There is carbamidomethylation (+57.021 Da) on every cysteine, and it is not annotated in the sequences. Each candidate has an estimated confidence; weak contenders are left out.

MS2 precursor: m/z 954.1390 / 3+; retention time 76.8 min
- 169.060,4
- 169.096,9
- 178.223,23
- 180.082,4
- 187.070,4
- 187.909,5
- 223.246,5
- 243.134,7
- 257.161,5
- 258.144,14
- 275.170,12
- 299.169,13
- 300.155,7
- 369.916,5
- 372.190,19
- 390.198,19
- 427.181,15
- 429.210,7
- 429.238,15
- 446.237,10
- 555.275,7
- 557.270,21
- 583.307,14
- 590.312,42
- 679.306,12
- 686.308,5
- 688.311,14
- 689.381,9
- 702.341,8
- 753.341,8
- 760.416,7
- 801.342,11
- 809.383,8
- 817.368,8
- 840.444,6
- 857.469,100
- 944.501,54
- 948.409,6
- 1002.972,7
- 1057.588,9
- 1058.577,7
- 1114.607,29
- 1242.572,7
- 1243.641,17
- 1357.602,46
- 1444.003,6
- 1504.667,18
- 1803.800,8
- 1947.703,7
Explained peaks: 169.060 is EG-H2O internal, 169.096 is PA internal, 187.070 is EG internal, 243.134 is IE internal, 257.161 is y2-H2O+, 258.144 is y2-NH3+, 275.170 is y2+, 299.169 is LGQ internal, 300.155 is IEG internal, 372.190 is b3+, 390.198 is y3+, 427.181 is PDVD internal, 429.210 is b4+, 429.238 is y8++, 446.237 is FLGQ internal, 557.270 is b5+, 583.307 is PAVSID internal, 590.312 is y5+, 679.306 is b12++, 688.311 is b6+, 689.381 is y6+, 760.416 is y7+, 809.383 is b14++, 840.444 is y8-NH3+, 857.469 is y8+, 944.501 is y9+, 1057.588 is y10+, 1114.607 is y11+, 1242.572 is b11+, 1243.641 is y12+, 1357.602 is b12+, 1504.667 is b13+
Suggested sequence: [-17.0265]-QFLGQMDKPDVDFIEGLSPAVSIDQK (99%)
Modified residues: cyclisation to pyroglutamate on the N-terminus; Formula: C128H198N30O42S; Calculated mass: 2859.4001 Da; Error: -1.7 ppm; Explained intensity: 82%; Organism: Mycolicibacterium smegmatis; Neutral mass: 2859.395 Da

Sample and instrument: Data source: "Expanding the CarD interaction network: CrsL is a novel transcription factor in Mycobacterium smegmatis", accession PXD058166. Derived from Mycolicibacterium smegmatis. Sample details: material: cells; genotype: CarD-FLAG; treatment: anhydrotetracycline induction; dose: 1 ng/mL anhydrotetracycline; time: exponential phase (6 h); medium: Middlebrook 7H9 with 0.2% glycerol and 0.05% Tween 80; extract: anti-FLAG immunoprecipitation eluate. Proteolytic enzyme: trypsin. Fragmentation was carried out by HCD, with Orbitrap Fusion Lumos as the instrument.